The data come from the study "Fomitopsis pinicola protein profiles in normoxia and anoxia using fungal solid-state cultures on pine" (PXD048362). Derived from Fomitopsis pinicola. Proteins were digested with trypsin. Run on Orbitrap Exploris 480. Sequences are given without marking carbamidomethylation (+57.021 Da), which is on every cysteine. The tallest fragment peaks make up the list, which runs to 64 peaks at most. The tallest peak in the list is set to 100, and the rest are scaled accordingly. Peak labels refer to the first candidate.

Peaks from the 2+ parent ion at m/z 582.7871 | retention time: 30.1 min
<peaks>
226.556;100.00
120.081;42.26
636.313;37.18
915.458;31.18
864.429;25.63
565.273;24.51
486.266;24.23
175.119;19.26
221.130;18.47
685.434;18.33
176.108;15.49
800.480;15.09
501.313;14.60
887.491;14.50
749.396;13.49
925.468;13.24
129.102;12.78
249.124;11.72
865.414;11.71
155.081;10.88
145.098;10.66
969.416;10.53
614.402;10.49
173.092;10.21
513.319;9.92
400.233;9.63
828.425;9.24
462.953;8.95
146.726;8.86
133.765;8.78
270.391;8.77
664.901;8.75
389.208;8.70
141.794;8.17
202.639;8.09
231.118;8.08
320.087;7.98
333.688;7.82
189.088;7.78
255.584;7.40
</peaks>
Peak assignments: y1 +R 175.119, y4 +FNE 565.273, y5 +A 636.313, y6 +I 749.396, y7 +D 864.429, b2 +AT 173.092, b2-H2O 155.081, a2 145.098, immonium F 120.081
ID: ATQDIAFNER - secure, 99%
Formula: C49H77N15O18 | Precursor error: +2.2 ppm | Intensity explained: 30% | Cleavages seen: 6 of 9 | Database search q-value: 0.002 | Observed mass: 1163.560 Da | Residues the ladder does not order: A1-T2, F7-E9
Looks chimeric with: SSTSDAIQVVR/2 at m/z 581.81, with y4 501.313, y5 614.402, y6 685.434, y8 887.491